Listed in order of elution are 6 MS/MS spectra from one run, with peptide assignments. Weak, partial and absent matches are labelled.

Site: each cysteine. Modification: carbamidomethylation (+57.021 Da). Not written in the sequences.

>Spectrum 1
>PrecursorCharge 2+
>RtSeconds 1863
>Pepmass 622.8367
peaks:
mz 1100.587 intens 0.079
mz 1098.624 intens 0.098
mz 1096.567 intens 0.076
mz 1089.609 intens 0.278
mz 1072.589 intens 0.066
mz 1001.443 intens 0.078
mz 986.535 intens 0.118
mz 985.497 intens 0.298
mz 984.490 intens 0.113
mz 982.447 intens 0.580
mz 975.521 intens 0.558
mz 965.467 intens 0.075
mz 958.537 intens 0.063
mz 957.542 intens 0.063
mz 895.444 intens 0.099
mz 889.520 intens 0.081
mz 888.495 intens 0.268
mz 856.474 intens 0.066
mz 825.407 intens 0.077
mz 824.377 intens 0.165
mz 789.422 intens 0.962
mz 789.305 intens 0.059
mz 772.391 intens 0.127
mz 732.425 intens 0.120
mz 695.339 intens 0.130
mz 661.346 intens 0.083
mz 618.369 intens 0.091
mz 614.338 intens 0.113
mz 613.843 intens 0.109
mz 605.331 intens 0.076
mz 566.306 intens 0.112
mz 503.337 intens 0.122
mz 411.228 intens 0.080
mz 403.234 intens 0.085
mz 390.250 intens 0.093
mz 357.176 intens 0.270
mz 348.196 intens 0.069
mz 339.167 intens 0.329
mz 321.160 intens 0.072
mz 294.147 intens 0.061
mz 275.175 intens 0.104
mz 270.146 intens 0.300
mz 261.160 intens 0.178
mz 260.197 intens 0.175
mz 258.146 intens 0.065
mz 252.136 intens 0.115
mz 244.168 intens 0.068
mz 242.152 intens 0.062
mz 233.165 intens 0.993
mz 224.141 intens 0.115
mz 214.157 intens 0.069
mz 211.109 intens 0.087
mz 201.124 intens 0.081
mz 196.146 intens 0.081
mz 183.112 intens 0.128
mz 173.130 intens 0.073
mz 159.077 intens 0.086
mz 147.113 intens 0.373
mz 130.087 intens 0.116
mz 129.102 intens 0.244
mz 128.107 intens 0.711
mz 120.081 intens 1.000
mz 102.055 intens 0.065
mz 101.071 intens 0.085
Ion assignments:
147.11  y1
390.25  y3
503.34  y4
618.37  y5
789.42  y7
888.50  y8
975.52  y9
270.15  b2
357.18  b3
129.10  y1-18
130.09  y1-17
772.39  y7-17
252.14  b2-18
339.17  b3-18
128.11  a1
242.15  a2
Matches:
#1 [Acetyl]-LNSVGNDLSRK (confidence 0.99)
Monoisotopic mass: 1243.6521 Da | Share of listed intensity explained: 40% | Bonds covered: 7 of 10
Likely co-fragmented peptide: FLSAEEYQQK [z=2] - b2 261.16, y2 275.18, y3 403.23, y5 695.34, y6 824.38, y8 982.45

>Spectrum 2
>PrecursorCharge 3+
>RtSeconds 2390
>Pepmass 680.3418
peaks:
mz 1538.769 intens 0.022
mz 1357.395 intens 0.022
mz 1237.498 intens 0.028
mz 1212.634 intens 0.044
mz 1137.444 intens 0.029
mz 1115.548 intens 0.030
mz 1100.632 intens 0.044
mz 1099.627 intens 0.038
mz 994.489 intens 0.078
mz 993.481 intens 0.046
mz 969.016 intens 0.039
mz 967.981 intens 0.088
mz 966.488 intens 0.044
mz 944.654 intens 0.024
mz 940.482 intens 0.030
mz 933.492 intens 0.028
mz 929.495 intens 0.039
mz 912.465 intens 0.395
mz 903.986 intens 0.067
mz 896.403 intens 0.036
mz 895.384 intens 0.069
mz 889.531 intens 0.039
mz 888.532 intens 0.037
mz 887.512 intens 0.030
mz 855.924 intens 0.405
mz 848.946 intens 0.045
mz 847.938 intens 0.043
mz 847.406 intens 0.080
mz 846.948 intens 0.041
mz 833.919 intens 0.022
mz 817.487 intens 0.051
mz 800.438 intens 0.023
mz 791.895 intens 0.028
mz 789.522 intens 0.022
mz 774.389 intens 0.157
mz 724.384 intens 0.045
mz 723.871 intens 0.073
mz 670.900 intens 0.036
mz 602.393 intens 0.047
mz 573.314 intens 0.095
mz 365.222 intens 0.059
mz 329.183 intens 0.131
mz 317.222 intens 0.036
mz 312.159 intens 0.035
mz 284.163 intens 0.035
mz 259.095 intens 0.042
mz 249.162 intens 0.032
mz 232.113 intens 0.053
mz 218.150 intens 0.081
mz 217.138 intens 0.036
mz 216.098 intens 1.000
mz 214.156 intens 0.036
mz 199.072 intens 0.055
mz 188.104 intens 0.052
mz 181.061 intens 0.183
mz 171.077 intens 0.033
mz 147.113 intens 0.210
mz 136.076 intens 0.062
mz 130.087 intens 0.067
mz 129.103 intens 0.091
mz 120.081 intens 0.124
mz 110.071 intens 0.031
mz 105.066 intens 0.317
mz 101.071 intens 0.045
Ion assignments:
147.11  y1
573.31  y9(2+)
723.87  y11(2+)
774.39  y12(2+)
855.92  y13(2+)
912.47  y14(2+)
216.10  b2
329.18  b3
129.10  y1-18
130.09  y1-17
847.41  y13-17(2+)
967.98  y15-17(2+)
199.07  b2-17
312.16  b3-17
188.10  a2
101.07  Q immonium
136.08  Y immonium
Matches:
#1 SQIYTWDGRQSDRWIK (confidence 0.90)
Monoisotopic mass: 2038.0021 Da | Share of listed intensity explained: 56% | Bonds covered: 6 of 15

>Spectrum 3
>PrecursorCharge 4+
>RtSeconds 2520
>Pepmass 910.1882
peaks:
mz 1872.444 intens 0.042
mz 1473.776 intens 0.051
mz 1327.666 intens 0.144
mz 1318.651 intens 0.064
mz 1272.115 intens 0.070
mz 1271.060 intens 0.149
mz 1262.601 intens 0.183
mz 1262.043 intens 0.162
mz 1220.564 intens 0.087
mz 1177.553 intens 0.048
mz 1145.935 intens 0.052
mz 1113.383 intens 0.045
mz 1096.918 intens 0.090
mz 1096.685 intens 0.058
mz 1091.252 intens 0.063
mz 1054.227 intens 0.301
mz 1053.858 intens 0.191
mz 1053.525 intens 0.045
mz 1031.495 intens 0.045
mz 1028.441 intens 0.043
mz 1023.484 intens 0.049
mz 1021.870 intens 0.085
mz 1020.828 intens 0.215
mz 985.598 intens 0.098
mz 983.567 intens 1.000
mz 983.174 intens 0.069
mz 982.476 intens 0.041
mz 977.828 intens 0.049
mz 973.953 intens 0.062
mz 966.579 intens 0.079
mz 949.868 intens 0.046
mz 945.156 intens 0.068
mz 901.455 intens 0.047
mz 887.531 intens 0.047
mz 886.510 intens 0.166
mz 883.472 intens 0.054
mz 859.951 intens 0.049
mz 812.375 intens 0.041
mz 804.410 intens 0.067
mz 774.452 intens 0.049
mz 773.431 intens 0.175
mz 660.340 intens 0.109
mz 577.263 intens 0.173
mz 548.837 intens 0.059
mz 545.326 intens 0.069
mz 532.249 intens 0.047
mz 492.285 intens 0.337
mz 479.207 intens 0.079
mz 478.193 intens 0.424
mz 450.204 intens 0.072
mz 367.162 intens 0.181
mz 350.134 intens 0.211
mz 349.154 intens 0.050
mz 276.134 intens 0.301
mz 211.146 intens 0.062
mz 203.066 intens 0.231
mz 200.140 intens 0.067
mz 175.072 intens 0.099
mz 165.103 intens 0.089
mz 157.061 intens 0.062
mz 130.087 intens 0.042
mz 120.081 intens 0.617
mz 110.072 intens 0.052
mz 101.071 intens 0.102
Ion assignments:
660.34  y5
773.43  y6
886.51  y7
983.57  y8
492.29  y8(2+)
548.84  y9(2+)
1020.83  y27(3+)
1053.86  y28(3+)
203.07  b2
350.13  b3
478.19  b4
577.26  b5
1271.06  b23(2+)
1031.50  b28(3+)
130.09  y1-17
1262.04  b23-18(2+)
175.07  a2
211.15  internal LP
276.13  internal FQ
101.07  Q immonium
110.07  H immonium
120.08  F immonium
Matches:
#1 SDFQVNLNNASRSQSSHSYDDSTLPLIDRNQK picked at isotope +1 (confidence 0.85)
Monoisotopic mass: 3635.7200 Da | Share of listed intensity explained: 61% | Bonds covered: 10 of 31

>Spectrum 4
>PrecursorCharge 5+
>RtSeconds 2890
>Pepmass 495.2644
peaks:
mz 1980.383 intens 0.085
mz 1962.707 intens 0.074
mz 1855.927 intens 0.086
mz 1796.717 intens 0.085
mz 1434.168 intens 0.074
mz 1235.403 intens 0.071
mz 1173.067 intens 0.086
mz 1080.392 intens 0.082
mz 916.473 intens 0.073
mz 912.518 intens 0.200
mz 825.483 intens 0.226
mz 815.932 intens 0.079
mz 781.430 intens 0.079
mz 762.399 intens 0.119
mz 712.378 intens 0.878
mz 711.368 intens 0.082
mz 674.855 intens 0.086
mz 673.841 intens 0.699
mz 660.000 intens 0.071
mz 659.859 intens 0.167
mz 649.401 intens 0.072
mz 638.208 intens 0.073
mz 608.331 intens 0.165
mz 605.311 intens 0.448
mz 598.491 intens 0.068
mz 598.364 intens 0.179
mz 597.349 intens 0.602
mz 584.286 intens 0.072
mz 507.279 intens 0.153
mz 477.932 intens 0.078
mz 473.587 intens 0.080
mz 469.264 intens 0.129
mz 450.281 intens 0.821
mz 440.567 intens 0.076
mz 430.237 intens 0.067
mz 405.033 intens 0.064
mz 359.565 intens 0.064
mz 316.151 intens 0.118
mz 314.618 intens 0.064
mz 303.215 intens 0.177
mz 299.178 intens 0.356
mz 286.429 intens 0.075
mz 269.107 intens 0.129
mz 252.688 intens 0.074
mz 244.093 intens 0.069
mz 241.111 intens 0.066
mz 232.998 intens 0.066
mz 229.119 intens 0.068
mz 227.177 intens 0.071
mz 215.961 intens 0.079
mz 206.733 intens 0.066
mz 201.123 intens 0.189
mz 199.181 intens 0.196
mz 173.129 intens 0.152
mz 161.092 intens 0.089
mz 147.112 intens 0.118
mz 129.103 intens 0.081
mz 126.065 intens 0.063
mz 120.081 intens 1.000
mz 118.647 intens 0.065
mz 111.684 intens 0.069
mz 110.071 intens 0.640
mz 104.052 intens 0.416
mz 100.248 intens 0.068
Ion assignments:
147.11  y1
303.22  y2
450.28  y3
597.35  y4
299.18  y4(2+)
712.38  y5
507.28  y8(2+)
269.11  b2
605.31  b10(2+)
673.84  b11(2+)
129.10  y1-18
241.11  a2
173.13  internal SL-28
201.12  internal SL
229.12  internal DI
316.15  internal SLD
104.05  M immonium
110.07  H immonium
120.08  F immonium
Matches:
#1 MHTARVRDIEHLTSLDFFRK (confidence 0.90)
Monoisotopic mass: 2471.2856 Da | Share of listed intensity explained: 63% | Bonds covered: 9 of 19

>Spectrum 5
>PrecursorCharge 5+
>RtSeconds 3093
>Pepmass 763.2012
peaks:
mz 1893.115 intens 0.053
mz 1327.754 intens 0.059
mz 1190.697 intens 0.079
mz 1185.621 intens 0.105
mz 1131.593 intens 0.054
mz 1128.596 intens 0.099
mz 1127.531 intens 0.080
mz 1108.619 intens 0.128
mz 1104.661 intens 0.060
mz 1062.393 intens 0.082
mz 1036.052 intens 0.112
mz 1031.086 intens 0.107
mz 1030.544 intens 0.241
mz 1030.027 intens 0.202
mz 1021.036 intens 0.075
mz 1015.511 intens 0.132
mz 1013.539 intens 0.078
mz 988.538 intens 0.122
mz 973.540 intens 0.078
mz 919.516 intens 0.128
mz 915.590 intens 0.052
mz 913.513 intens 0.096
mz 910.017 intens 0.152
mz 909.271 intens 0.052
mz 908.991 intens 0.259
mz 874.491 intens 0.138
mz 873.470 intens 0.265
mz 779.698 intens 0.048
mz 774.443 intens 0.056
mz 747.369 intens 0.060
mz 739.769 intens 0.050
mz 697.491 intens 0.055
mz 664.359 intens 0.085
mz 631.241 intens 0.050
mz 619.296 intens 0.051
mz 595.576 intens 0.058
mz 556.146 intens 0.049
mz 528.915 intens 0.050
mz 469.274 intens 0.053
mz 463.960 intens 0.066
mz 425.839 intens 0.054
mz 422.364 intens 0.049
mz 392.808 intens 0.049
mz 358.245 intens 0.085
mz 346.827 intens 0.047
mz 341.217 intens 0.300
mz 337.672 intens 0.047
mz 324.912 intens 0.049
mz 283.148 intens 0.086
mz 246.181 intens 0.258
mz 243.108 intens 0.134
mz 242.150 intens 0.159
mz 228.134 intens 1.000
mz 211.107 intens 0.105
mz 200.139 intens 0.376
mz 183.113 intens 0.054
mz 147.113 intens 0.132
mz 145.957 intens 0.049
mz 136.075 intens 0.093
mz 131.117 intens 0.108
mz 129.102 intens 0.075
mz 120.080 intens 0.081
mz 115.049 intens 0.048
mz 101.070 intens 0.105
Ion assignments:
147.11  y1
246.18  y2
664.36  y12(2+)
873.47  y16(2+)
908.99  y17(2+)
1030.03  y19(2+)
228.13  b2
341.22  b3
469.27  b4
129.10  y1-18
1021.04  y19-18(2+)
211.11  b2-17
200.14  a2
242.15  internal LQ
243.11  internal NQ
101.07  Q immonium
120.08  F immonium
136.08  Y immonium
Matches:
#1 INLQGDIVDRGSTN[Deamidated]LGVNQAGFTLHSAIYAARPDVK (confidence 0.30)
#2 INLQGDIVDRGSTNLGVNQAGFTLHSAIYAARPDVK picked at isotope +1 (confidence 0.25)
#3 INLQGDIVDRGSTNLGVN[Deamidated]QAGFTLHSAIYAARPDVK (confidence 0.20)
#4 INLQGDIVDRGSTNLGVNQ[Deamidated]AGFTLHSAIYAARPDVK (confidence 0.10)

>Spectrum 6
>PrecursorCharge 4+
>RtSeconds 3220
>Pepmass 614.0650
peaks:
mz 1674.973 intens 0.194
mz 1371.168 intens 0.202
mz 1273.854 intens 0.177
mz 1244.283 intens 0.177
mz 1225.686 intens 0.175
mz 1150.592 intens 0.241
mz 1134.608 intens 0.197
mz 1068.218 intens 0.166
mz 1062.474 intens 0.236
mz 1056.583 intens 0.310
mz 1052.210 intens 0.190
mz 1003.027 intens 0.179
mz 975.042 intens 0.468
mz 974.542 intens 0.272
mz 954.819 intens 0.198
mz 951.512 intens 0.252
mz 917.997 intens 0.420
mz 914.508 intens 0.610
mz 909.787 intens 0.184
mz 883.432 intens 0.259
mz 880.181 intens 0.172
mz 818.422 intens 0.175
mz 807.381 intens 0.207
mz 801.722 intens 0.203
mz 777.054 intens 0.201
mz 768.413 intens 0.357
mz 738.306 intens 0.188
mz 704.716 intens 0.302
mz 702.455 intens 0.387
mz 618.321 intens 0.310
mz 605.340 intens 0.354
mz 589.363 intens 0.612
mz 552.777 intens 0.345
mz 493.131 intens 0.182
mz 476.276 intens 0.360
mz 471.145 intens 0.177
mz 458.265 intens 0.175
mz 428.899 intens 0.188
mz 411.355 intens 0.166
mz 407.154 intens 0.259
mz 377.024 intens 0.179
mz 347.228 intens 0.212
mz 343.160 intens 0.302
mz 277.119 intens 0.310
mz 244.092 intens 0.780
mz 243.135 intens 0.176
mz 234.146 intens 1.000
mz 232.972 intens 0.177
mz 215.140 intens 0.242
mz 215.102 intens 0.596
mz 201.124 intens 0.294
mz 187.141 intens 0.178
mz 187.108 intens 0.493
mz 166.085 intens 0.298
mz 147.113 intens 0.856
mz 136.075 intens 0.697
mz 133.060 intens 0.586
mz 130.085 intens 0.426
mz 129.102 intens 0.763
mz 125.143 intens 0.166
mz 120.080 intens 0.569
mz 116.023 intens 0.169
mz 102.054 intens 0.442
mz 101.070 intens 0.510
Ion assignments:
147.11  y1
234.15  y2
347.23  y3
476.28  y4
589.36  y5
1134.61  y10
215.10  b2
343.16  b3
129.10  y1-18
130.09  y1-17
458.27  y4-18
914.51  y8-18
187.11  a2
818.42  parent(3+)
407.15  internal DQY
101.07  Q immonium
102.05  E immonium
136.08  Y immonium
Matches:
#1 VDQYLYHMRLSDETLLEISK (confidence 0.90)
Monoisotopic mass: 2452.2308 Da | Share of listed intensity explained: 42% | Bonds covered: 8 of 19

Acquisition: Species sampled: Homo sapiens. Protease used: trypsin. Precursor fragmentation: HCD.